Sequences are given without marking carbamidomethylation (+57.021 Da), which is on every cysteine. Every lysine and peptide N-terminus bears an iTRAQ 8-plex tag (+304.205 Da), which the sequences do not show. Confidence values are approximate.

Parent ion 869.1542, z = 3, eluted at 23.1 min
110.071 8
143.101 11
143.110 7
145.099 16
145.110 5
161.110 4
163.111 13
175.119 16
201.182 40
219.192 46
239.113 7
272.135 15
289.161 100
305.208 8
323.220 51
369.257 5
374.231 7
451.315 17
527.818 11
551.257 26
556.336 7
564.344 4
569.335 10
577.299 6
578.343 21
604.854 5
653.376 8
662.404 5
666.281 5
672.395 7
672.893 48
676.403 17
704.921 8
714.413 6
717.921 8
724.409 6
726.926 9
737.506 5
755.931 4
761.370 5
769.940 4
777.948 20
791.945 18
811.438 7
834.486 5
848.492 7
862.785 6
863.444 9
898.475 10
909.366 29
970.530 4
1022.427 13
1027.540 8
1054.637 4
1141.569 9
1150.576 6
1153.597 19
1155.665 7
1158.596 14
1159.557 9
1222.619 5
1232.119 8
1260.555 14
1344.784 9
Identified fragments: 305.21 is whole tag, 369.26 is b1²⁺, 451.32 is y1, 527.82 is b4²⁺, 569.34 is b5-H2O²⁺, 577.30 is y9²⁺, 578.34 is b5²⁺, 653.38 is y3, 676.40 is b7²⁺, 717.92 is b8-H2O²⁺, 724.41 is y4, 726.93 is b8²⁺, 737.51 is b1, 811.44 is y5, 898.48 is y6, 1054.64 is b4, 1153.60 is y9, 1155.67 is b5
Call: KSTETPVTPSASSASDK
Certainty: 99%
Modified residues: only the fixed ones
Precursor error: +1.3 ppm
Backbone bonds with an ion: 10 of 16
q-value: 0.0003
Source protein: Uncharacterized protein (C7M84_016820, A0A423U9E9)
Protein positions: 343-359
Residues whose order the peaks leave open: S2-E4, P6-V7, P9-A11, S15-D16

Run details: Material from Penaeus vannamei was analysed. Conditions of this sample: material: hepatopancreas; treatment: white spot syndrome virus infection; time: 12 h post infection. The digesting enzyme was trypsin. The mass spectrometer was Q Exactive HF.